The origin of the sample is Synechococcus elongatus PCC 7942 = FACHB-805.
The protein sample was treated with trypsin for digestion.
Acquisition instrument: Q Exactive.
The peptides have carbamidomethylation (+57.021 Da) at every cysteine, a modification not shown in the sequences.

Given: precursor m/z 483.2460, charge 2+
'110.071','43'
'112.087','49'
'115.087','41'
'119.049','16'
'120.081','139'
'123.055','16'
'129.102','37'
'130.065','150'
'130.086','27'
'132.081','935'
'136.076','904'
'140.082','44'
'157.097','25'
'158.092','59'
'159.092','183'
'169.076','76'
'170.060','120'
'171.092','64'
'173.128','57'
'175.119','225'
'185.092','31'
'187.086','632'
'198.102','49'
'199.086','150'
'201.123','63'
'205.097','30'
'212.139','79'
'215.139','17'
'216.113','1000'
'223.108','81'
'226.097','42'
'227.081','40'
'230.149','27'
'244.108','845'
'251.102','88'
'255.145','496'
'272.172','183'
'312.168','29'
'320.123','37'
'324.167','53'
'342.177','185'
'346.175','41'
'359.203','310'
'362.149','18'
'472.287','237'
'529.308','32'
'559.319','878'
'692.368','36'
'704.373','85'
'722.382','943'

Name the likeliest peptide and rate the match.
GWYSISPR
Confidence: very high

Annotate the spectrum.
112.09 (R-17 immonium), 136.08 (Y immonium), 157.10 (internal SP-28), 158.09 (y1-17), 159.09 (W immonium), 173.13 (internal SI-28), 175.12 (y1), 185.09 (internal SP), 201.12 (internal SI), 216.11 (a2), 223.11 (internal YS-28), 226.10 (b2-18), 244.11 (b2), 251.10 (internal YS), 255.15 (y2-17), 272.17 (y2), 342.18 (y3-17), 359.20 (y3), 472.29 (y4), 559.32 (y5), 704.37 (y6-18), 722.38 (y6)

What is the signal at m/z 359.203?
m/z 359.203 is due to y3, that is, the last 3 residues (SPR), charge 1+.

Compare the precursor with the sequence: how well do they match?
Calculated m/z 483.2456 implies an error of +0.8 ppm.